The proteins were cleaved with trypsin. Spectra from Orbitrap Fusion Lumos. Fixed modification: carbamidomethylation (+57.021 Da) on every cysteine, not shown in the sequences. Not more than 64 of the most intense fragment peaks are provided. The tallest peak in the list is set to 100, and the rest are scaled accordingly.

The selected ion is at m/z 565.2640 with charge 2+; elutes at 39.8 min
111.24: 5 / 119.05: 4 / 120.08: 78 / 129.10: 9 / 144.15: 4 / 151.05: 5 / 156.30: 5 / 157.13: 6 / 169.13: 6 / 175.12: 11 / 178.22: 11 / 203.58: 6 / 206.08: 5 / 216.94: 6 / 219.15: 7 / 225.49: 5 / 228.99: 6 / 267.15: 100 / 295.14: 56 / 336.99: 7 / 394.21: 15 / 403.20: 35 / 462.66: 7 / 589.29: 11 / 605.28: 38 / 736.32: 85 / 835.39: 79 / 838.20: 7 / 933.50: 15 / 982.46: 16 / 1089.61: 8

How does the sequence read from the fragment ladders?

The precursor ion at m/z 565.2640 carries charge 2+, so its neutral mass is 1128.513 Da.

The y ladder begins at 19.018 (water plus a proton) and is read from the C-terminus:
y1 175.12: +156.10 = R
y 403.20: +228.08 = a gap that could be M + P, or N + N
y 589.29: +186.09 = W
y 736.32: +147.03 = M(+15.99)
y 835.39: +99.07 = V
y 982.46: +147.07 = F
Taking the last y ion from MH+ leaves 147.06 = F

b series, read from the N-terminus, starting from a proton (1.007):
b2 295.14: +294.13 = a gap consistent with F + F
b3 394.21: +99.07 = V

The steps fix FFVM[Oxidation]W[228.08 Da]R, where a mass stands for residues that they leave open.

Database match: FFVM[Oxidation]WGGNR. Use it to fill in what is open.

- GGN: calculated 228.086, observed 228.08
The peptide's calculated mass is 1128.517 Da.

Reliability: almost certain, 98%
Interpreted peaks:
mz,ion
120.08,imm F
175.12,y1
267.15,a2
295.14,b2
394.21,b3
403.20,y4
589.29,y5
736.32,y6
835.39,y7
982.46,y8